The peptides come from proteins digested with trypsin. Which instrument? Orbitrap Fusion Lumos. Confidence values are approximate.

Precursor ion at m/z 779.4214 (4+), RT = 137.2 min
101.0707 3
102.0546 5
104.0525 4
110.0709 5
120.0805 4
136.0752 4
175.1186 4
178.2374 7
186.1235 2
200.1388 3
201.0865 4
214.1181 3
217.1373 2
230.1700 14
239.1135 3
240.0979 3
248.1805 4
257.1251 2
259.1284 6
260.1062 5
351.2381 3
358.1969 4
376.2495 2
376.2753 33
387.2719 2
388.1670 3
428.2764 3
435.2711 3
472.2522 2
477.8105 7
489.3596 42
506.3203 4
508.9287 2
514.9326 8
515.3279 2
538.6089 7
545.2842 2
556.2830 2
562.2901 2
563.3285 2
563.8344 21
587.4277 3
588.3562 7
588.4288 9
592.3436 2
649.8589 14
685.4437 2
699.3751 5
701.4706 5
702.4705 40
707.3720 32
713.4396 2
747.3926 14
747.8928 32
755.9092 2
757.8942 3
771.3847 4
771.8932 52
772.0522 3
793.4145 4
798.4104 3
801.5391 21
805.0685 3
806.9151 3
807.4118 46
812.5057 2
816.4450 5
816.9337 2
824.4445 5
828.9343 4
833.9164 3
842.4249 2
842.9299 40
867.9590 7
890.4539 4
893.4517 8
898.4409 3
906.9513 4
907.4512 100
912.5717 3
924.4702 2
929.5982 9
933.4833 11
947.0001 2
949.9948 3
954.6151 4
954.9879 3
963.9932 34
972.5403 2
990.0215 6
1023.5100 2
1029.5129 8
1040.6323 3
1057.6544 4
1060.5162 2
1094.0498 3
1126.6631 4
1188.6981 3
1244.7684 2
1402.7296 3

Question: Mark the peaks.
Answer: 376.2753 (y1); 489.3596 (y2); 588.4288 (y3); 702.4705 (y4); 801.5391 (y5); 929.5982 (y6); 1057.6544 (y7); 1188.6981 (y8); 587.4277 (b1); 701.4706 (b2); 351.2381 (b2^2+); 428.2764 (b4^2+); 954.6151 (b5); 477.8105 (b5^2+); 506.3203 (b6^2+); 1126.6631 (b7); 563.8344 (b7^2+); 592.3436 (b8^2+); 649.8589 (b9^2+); 707.3720 (b10^2+); 771.8932 (b11^2+); 807.4118 (b12^2+); 842.9299 (b13^2+); 907.4512 (b14^2+); 963.9932 (b15^2+); 1029.5129 (b16^2+); 685.4437 (y4-17); 912.5717 (y6-17); 1040.6323 (y7-17); 798.4104 (b12-18^2+); 898.4409 (b14-18^2+); 954.9879 (b15-18^2+); 186.1235 (VN-28 internal); 201.0865 (EA internal); 214.1181 (VN internal); 257.1251 (QQ internal); 260.1062 (MQ internal); 388.1670 (MQQ internal); 101.0707 (imm. Q); 102.0546 (imm. E); 104.0525 (imm. M); 230.1700 (whole tag)

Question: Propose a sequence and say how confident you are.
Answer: [+229.1629]-K[+229.1629]NPGVGN[+0.9840]GDDEAAELMQQVNVLK[+229.1629] (prob. 0.99)

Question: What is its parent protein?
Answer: End-binding protein 1 (MAPRE1, A0ABI7ZAR0), residues 182 to 204.

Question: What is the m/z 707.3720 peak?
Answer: m/z 707.3720, ion b10^2+, the first 10 residues (KNPGVGNGDD), charge 2+.